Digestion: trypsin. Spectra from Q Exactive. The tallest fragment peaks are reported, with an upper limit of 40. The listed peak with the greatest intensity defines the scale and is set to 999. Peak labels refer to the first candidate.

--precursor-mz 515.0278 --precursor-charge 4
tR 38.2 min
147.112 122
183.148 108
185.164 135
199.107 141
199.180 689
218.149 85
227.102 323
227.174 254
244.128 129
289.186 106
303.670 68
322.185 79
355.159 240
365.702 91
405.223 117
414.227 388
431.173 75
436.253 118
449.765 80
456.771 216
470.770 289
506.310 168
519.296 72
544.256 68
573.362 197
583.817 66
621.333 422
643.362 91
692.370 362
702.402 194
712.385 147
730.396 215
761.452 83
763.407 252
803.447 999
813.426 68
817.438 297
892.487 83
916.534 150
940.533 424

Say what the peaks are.
y1+ (147.112) | y2+ (218.149) | y3+ (289.186) | y4+ (436.253) | y6+ (621.333) | y7+ (692.370) | y8+ (763.407) | b3+ (322.185) | b6+ (643.362) | b7+ (730.396) | b7++ (365.702) | b8++ (414.227) | b9+ (940.533) | b9++ (470.770) | b10++ (519.296) | b11++ (583.817) | b7-H2O+ (712.385) | b8-H2O++ (405.223) | internal PE-CO (199.107) | internal PE (227.102) | internal PEQ (355.159)

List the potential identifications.
* IAHIHASPIPEQAAGQFAAK | 99%
Another precursor seems to contribute: LLTEAEILK, charge 2, m/z 515.31; its peaks: b2+ (227.174) | y5+ (573.362) | y6+ (702.402) | y7+ (803.447) | y8+ (916.534)